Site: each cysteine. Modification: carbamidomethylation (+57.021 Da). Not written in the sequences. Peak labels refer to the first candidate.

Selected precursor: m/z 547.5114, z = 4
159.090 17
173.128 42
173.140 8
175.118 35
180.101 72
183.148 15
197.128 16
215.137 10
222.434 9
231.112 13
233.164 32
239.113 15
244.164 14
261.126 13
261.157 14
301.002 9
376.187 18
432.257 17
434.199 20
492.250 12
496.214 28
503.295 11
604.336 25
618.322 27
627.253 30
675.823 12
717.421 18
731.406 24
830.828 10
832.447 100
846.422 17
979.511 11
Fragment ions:
y1+ +R	175.118
y4+ +GSD	434.199
y6+ +AL	618.322
y7+ +L	731.406
y8+ +D	846.422
y9++ +H	492.250
y12++ +GFY	675.823
b2+ +TH	239.113
b5+ +EAG	496.214
b6+ +M	627.253
Call: THEAGMPIGFYHDLALGSDR [99%]
Elemental formula: C96H143N27O30S; Intensity explained: 31%; Backbone bonds with an ion: 10 of 19; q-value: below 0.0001; Source protein: 4-alpha-glucanotransferase (malQ, A0A0K2G9G5); Position in protein: 420-439; Taxon: Nitrospira moscoviensis; Measured neutral mass: 2186.016 Da; Stretches of unproven order: T1-H2, E3-G5, P7-I8, G9-Y11, A15-L16, G17-D19
Likely interfering peptide: LFDLTSIQR/2 at m/z 546.80, with b2+ 261.157, b3+ 376.187, y4+ 503.295, y5+ 604.336, y6+ 717.421, y7+ 832.447

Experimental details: The material is from Nitrospira moscoviensis. Conditions of this sample: run type: fraction series; strain: M-1; genome: NZ_CP011801.1; material: cells; medium: NOB mineral salts medium with nitrite; setting: membrane bioreactor, steady state; extract: soluble protein fraction, high pH reversed-phase fractionated; fraction: high pH fraction 8. The peptides come from proteins digested with trypsin. Which instrument? Q Exactive.